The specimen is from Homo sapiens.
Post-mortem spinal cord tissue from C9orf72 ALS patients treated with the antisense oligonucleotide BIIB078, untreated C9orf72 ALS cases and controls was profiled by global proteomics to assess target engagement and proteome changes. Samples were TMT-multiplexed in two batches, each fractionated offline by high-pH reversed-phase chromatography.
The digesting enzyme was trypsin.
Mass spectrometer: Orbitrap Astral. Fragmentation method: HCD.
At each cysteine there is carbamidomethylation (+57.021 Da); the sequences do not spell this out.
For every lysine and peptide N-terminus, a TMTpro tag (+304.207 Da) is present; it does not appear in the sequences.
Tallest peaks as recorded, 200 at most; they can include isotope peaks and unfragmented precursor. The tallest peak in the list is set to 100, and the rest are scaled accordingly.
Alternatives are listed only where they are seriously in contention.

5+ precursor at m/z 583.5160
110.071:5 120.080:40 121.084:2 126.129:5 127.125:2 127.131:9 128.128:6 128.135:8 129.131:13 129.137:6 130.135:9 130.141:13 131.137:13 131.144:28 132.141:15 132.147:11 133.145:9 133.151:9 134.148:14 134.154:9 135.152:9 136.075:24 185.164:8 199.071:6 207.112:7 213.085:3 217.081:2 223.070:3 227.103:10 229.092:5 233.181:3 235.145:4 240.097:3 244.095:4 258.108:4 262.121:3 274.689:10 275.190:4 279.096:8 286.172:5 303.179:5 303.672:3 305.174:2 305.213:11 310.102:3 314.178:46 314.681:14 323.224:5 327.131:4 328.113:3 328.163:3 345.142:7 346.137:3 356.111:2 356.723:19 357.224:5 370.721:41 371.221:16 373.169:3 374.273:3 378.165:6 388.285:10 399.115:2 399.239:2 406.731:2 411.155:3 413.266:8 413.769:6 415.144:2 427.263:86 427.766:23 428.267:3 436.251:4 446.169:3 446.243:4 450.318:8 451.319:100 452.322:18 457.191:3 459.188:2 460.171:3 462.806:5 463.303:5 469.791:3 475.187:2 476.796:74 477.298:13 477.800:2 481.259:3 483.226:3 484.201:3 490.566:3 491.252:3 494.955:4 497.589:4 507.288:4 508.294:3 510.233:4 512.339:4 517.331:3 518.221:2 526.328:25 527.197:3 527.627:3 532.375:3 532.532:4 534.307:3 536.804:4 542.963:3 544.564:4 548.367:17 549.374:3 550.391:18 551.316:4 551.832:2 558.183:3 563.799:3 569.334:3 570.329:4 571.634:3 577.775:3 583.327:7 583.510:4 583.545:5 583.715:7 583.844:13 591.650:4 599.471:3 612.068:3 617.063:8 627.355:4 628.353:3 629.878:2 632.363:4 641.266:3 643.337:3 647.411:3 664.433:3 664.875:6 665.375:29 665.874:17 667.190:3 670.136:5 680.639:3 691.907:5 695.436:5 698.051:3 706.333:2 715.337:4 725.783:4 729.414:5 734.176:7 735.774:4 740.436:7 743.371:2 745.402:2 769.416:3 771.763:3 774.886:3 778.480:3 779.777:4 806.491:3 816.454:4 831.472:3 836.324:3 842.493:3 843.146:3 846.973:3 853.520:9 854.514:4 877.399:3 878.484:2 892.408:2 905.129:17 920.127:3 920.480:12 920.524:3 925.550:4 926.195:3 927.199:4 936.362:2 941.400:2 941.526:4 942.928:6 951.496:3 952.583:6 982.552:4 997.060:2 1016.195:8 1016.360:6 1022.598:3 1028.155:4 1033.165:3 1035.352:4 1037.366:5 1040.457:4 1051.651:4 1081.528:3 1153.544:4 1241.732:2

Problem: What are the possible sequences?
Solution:
#1 GAHGIIVVYDVTDQESFNNVK	99%

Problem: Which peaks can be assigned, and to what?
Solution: 451.319 -> y1, 550.391 -> y2, 664.433 -> y3, 778.480 -> y4, 925.550 -> y5, 743.371 -> y10(2+), 570.329 -> b3, 627.355 -> b4, 314.178 -> b4(2+), 740.436 -> b5, 370.721 -> b5(2+), 853.520 -> b6, 427.263 -> b6(2+), 952.583 -> b7, 476.796 -> b7(2+), 1051.651 -> b8, 526.328 -> b8(2+), 665.375 -> b10(2+), 951.496 -> b15(2+), 532.375 -> y2-H2O, 647.411 -> y3-NH3, 305.174 -> b4-H2O(2+), 517.331 -> b8-H2O(2+), 199.071 -> int(TD-H2O), 217.081 -> int(TD), 229.092 -> int(NN), 240.097 -> int(QE-H2O), 258.108 -> int(QE), 279.096 -> int(YD), 327.131 -> int(TDQ-H2O), 328.163 -> int(NNV), 345.142 -> int(TDQ), 378.165 -> int(VYD), 110.071 -> imm(H), 120.080 -> imm(F), 136.075 -> imm(Y), 305.213 -> tag ion, 126.129 -> reporter ion, 127.125 -> reporter ion, 127.131 -> reporter ion, 128.128 -> reporter ion, 128.135 -> reporter ion, 129.131 -> reporter ion, 129.137 -> reporter ion, 130.135 -> reporter ion, 130.141 -> reporter ion, 131.137 -> reporter ion, 131.144 -> reporter ion, 132.141 -> reporter ion, 132.147 -> reporter ion, 133.145 -> reporter ion, 133.151 -> reporter ion, 134.148 -> reporter ion, 134.154 -> reporter ion, 135.152 -> reporter ion, 121.084 -> imm(F) isotope, 314.681 -> b4(2+) isotope, 371.221 -> b5(2+) isotope, 427.766 -> b6(2+) isotope, 428.267 -> b6(2+) 2nd isotope, 452.322 -> y1 isotope, 477.298 -> b7(2+) isotope, 477.800 -> b7(2+) 2nd isotope, 628.353 -> b4 isotope, 665.874 -> b10(2+) isotope

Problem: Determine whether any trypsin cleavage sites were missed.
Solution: Missed sites: 0.